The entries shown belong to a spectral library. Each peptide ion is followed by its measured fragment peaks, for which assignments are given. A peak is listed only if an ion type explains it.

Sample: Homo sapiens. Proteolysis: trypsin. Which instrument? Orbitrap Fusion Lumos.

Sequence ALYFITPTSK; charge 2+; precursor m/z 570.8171
120.081=19 "F immonium"
129.102=8 "y1-H2O"
136.076=100 "Y immonium"
147.112=5 "y1"
157.133=67 "a2"
185.128=35 "b2"
197.129=9 "int(IT-H2O)"
199.108=5 "int(TP)"
215.139=8 "int(IT)"
234.145=10 "y2"
249.159=6 "int(LY-CO)"
277.153=5 "int(LY)"
283.144=41 "int(YF-CO)"
311.139=19 "int(YF)"
348.192=23 "b3"
414.236=9 "y4-H2O"
424.222=6 "int(LYF)"
432.246=84 "y4"
533.294=46 "y5"
646.378=62 "y6"
775.430=5 "y7-H2O"
793.445=66 "y7"
956.508=51 "y8"
Confidence: near certain

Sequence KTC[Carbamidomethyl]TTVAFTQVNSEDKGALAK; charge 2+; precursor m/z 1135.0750
262.086=12 "int(TC[Carbamidomethyl])"
331.234=10 "y3"
345.122=14 "int(TC[Carbamidomethyl]T-H2O)"
363.132=11 "int(TC[Carbamidomethyl]T)"
459.296=29 "y5"
462.204=10 "int(C[Carbamidomethyl]TTV)"
473.210=8 "b4-H2O"
574.262=10 "b5-H2O"
587.389=53 "y6"
673.334=23 "b6-H2O"
691.347=49 "b6"
702.421=10 "y7"
744.378=14 "b7-H2O"
762.384=38 "b7"
909.458=25 "b8"
969.973=10 "b18++"
970.468=16 "b18++ isotope"
1010.500=20 "b9"
1020.507=19 "y19++"
1032.532=32 "y10"
1071.038=13 "y20++"
1126.073=39 "p-H2O++"
1126.578=63 "p-NH3++"
1131.605=24 "y11"
1138.565=15 "b10"
1237.626=25 "b11"
1259.675=34 "y12"
1360.708=79 "y13"
1507.778=80 "y14"
1560.822=13 "y15-H2O"
1561.799=17 "y15-NH3"
1578.819=100 "y15"
1677.898=27 "y16"
1682.791=16 "b15"
1778.959=22 "y17"
1879.957=17 "y18"
Confidence: near certain

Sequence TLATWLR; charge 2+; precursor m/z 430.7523
159.092=10 "W immonium"
175.119=32 "y1"
187.144=100 "a2"
215.139=19 "b2"
271.177=10 "y2-NH3"
288.203=11 "y2"
575.329=20 "y4"
628.355=9 "y5-H2O"
646.366=85 "y5"
759.443=6 "y6"
Confidence: very likely

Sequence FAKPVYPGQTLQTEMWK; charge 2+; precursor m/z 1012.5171
159.091=8 "W immonium"
169.133=16 "int(PV-CO)"
191.117=6 "a2"
197.128=24 "int(PV)"
200.139=15 "int(AK)"
283.140=5 "int(PGQ)"
325.223=7 "int(KPV)"
333.191=12 "y2"
347.207=6 "b3"
360.192=23 "int(PVY)"
384.186=4 "int(PGQT)"
444.258=8 "b4"
464.231=8 "y3"
488.287=14 "int(KPVY)"
543.326=11 "b5"
625.328=7 "int(PGQTLQ)"
659.827=6 "y11++"
694.322=10 "y5"
706.392=23 "b6"
741.360=8 "y12++"
822.380=9 "y6"
839.422=6 "y14++"
903.464=8 "y15++"
935.461=8 "y7"
1003.517=12 "p-H2O++"
1036.512=9 "y8"
1221.594=12 "y10"
1300.634=6 "y11-H2O"
1301.626=7 "y11-NH3"
1318.643=100 "y11"
1481.706=28 "y12"
1580.771=7 "y13"
1677.825=46 "y14"
Confidence: near certain